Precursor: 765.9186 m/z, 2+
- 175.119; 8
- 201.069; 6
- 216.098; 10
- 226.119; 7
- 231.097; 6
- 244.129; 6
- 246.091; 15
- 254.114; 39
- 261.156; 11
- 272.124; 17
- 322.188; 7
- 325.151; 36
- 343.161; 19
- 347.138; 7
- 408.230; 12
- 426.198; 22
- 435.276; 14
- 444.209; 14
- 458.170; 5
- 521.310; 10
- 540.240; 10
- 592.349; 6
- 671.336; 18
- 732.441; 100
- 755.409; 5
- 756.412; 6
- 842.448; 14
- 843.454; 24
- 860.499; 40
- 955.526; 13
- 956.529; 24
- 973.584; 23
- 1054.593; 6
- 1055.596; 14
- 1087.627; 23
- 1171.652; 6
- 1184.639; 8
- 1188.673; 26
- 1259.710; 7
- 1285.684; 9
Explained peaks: y1 at 175.12, y2 at 322.19, y3 at 435.28, y6 at 732.44, y7 at 860.50, y8 at 973.58, y9 at 1087.63, y10 at 1188.67, y11 at 1259.71, b3 at 272.12, b4 at 343.16, b5 at 444.21, b7 at 671.34, y10-NH3 at 1171.65, b3-H2O at 254.11, b4-H2O at 325.15, b5-H2O at 426.20, b6-H2O at 540.24, a3 at 244.13, internal-TN at 216.10, internal-QP at 226.12
Matches:
1. (+27.99)-AATATNLQPTVLFR (favoured, 80%)
2. AAT(+27.99)ATNLQPTVLFR (outside chance, 10%)
Protein's organism: Segatella baroniae
Observed mass: 1529.823 Da

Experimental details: The sample under study is from Segatella baroniae B14. Digestion protease: trypsin. MS instrument: Q Exactive HF | fragmentation: HCD.